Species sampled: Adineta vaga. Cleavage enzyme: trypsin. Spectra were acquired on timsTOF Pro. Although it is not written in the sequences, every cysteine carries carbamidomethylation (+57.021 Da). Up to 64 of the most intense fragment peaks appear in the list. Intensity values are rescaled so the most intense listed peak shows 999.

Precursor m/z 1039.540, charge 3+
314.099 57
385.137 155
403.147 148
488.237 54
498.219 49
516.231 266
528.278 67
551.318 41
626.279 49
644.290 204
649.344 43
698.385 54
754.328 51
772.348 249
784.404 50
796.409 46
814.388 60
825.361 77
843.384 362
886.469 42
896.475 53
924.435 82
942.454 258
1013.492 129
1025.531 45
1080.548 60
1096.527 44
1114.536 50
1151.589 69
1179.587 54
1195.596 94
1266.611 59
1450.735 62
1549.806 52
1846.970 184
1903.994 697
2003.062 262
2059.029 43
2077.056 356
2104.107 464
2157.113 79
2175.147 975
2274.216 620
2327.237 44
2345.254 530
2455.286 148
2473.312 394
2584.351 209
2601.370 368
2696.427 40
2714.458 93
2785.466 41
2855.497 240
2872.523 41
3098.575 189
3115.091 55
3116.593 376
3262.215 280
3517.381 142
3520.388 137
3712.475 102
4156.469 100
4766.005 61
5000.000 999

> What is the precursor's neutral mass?
3115.598 Da = 3 × (m/z − 1.00728).

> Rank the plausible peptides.
DESALQQAVATVGPISVAIDAGHTSFQLYK (confidence 0.99)

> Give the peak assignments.
mz,ion
2175.147,y21
1903.994,y18
2274.216,y22
2345.254,y23
2104.107,y20
2473.312,y24
3116.593,p
2601.370,y25
843.384,b8
2077.056,b22-NH3
516.231,b5
2003.062,y19
942.454,b9
772.348,b7
2855.497,y28-NH3
2584.351,y25-NH3
644.290,b6
1846.970,y17
385.137,b4-H2O
403.147,b4
2455.286,y24-H2O
1013.492,b10
1195.596,b12-H2O
2714.458,y26
924.435,b9-H2O
1151.589,y10
1450.735,y13
1080.548,y9
1266.611,y11
314.099,b3-H2O
488.237,a5
698.385,y5
1549.806,y14
1114.536,b11
626.279,b6-H2O
498.219,b5-H2O
1096.527,b11-H2O
2327.237,y23-H2O
886.469,y7
551.318,y4
2872.523,y28
2696.427,y26-H2O

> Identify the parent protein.
Cathepsin L (IZO911_LOCUS6457, A0A813WN91, Adineta steineri), residues 265 to 294 (not unique: other genes encoding it, 4).